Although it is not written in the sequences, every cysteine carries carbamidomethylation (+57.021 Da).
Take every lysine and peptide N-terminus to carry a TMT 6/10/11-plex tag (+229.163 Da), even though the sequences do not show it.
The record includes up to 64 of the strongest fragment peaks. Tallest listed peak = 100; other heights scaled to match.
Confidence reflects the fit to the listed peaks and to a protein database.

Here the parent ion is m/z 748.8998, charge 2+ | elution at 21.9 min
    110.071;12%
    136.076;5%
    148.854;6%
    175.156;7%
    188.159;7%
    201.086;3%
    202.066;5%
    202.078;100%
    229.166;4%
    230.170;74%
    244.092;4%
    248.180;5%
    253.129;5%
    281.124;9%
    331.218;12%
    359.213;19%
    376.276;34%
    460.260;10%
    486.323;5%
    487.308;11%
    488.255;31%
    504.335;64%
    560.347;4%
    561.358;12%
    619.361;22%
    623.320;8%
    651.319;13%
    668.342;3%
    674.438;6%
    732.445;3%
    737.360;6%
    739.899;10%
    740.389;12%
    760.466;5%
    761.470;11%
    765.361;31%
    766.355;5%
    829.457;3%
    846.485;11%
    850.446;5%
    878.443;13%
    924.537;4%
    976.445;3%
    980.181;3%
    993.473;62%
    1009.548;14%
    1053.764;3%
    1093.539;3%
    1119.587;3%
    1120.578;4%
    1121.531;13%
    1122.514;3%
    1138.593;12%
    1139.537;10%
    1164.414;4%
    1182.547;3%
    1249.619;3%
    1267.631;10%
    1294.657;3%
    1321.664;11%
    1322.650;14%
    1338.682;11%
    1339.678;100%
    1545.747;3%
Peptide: EQ[Deamidated]YNIDQK
Probability: 99%
Lower-ranked matches: none in contention
Mods: deamidation on Q2; Calculated mass: 1495.7924 Da; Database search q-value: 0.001; Residues the ladder does not order: none
Fragment annotation: imm(Y) 136.076; whole tag 230.170; DQ internal 244.092; a1 331.218; b1 359.213; y1 376.276; a2 460.260; y2-H2O 486.323; y2-NH3 487.308; b2 488.255; y2 504.335; y3 619.361; a3 623.320; b3 651.319; y4 732.445; precursor-H2O++ 739.899; precursor-NH3++ 740.389; b4 765.361; y5-NH3 829.457; y5 846.485; a5 850.446; b5 878.443; b6-NH3 976.445; b6 993.473; y6 1009.548; a7 1093.539; y7-H2O 1120.578; b7 1121.531; y7 1138.593

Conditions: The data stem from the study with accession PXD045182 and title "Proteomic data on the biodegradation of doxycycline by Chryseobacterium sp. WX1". The sample is from Chryseobacterium sp. P567. The sample: strain: WX1; material: cells; time: 24 h; medium: doxycycline degradation medium. The peptides result from digestion with trypsin. Fragmentation was carried out by HCD, with Orbitrap Exploris 480 as the instrument.